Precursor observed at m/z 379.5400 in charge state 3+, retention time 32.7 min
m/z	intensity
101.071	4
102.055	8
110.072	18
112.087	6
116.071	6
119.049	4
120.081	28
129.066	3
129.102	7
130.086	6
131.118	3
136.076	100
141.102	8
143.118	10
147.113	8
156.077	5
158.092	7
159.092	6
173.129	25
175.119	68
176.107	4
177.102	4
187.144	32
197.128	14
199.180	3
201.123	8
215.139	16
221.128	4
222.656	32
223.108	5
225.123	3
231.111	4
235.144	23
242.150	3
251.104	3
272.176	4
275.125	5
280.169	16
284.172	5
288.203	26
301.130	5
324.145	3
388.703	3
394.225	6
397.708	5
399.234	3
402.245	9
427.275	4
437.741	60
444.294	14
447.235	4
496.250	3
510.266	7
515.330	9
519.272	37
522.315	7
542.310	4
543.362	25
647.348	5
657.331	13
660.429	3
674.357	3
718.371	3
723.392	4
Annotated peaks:
imm(R-17)	112.087
imm(Y)	136.076
y1-17	158.092
internal-SL-28	173.129
y1	175.119
internal-SL	201.123
y3(2+)	222.656
internal-YS-28	223.108
a2	235.144
internal-YS	251.104
y4(2+)	280.169
y6(2+)	394.225
y3-17	427.275
y7(2+)	437.741
y8-18(2+)	510.266
y8(2+)	519.272
y5-17	657.331
y5	674.357
Match: VYSLDDIRR
ID confidence: secure
Chemical formula: C49H81N15O16
Theoretical neutral mass: 1135.5986 Da
Error: -0.4 ppm
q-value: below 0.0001
Taxon: Homo sapiens
Neutral mass: 1135.598 Da

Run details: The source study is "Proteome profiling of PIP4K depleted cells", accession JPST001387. The sample was obtained from Homo sapiens. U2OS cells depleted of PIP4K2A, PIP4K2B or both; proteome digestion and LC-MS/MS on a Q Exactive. Sample conditions: strain: U2OS; material: cells. Digestion: trypsin. Analysis was carried out on Q Exactive.